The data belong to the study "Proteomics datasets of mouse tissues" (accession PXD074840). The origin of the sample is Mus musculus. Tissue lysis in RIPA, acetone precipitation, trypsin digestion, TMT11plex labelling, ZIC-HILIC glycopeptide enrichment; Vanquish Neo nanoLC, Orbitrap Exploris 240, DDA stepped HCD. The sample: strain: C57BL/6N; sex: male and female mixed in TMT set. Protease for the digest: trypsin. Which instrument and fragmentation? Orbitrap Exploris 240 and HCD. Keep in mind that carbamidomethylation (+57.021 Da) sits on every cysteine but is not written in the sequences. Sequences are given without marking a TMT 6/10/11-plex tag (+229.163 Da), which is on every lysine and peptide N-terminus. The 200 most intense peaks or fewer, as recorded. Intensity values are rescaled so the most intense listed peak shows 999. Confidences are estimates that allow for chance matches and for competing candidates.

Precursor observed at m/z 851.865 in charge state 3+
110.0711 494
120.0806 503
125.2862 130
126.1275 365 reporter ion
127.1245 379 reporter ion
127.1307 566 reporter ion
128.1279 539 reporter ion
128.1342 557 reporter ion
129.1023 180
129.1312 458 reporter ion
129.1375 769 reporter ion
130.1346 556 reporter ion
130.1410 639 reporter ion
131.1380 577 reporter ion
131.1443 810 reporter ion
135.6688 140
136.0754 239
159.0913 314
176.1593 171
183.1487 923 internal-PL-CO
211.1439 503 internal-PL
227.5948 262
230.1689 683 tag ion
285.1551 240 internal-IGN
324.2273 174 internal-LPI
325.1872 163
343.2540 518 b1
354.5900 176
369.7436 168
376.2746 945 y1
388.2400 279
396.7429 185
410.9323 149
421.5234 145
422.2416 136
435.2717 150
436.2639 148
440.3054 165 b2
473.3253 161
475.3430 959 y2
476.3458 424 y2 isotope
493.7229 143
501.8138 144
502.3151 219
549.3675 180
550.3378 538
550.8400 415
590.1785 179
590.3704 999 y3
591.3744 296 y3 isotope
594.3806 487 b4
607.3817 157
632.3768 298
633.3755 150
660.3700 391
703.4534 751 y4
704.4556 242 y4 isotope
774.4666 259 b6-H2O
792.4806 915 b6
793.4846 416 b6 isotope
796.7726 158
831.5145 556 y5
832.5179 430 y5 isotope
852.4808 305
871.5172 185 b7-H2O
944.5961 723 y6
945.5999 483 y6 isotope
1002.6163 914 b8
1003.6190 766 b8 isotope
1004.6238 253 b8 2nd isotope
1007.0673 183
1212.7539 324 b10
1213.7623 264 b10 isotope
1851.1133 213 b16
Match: LPPGPTPLPIIGNILQIDVK (confident)
Modifications: only the fixed ones; Calculated monoisotopic mass: 2552.5711 Da; Share of listed intensity explained: 73%; Residues the ladder does not order: P3-G4, P5-T6, P7-L8, P9-I10, I11-I14